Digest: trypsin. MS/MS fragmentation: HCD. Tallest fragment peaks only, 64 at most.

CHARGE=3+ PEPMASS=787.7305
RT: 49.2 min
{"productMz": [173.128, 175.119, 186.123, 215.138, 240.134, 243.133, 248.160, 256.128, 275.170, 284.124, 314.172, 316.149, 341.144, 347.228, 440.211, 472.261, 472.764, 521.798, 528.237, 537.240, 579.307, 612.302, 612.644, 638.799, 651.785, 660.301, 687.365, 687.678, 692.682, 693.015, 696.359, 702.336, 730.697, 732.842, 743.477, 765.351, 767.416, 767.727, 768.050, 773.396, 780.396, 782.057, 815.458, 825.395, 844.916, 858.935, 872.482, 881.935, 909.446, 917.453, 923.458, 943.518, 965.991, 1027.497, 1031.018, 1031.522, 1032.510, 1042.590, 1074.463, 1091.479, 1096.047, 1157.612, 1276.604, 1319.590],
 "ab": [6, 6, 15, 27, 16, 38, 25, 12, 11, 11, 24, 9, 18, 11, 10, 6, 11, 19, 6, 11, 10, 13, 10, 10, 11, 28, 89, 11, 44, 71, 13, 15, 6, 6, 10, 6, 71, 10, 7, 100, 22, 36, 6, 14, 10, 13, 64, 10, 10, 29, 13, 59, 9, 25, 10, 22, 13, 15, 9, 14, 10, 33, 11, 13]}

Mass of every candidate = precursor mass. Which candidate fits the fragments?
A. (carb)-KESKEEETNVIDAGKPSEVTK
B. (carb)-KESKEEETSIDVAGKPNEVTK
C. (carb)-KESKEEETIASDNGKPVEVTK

Choose B, (carb)-KESKEEETSIDVAGKPNEVTK. Matching the b and y ions to the spectrum gives 6 for A, 17 for B and 5 for C.

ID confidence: firm
Annotated peaks: 687.365 is y6, 872.482 is y8, 943.518 is y9, 782.057 is p-NH3^3+, 1157.612 is y11, 660.301 is b11^2+, 248.160 is y2, 1031.522 is y19^2+ iso1, 521.798 is y10^2+, 341.144 is internal-PNE, 1042.590 is y10, 1091.479 is b9, 923.458 is y17^2+, 858.935 is y16^2+, 1319.590 is b11, 284.124 is b2-NH3, 537.240 is b9-H2O^2+, 651.785 is b11-NH3^2+, 347.228 is y3, 687.678 is y19^3+, 579.307 is y11^2+, 440.211 is internal-PNEV, 1031.018 is y19^2+, 316.149 is internal-SID, 1074.463 is b9-NH3, 765.351 is b14-NH3^2+, 472.261 is y9^2+, 815.458 is y7, 730.697 is y20^3+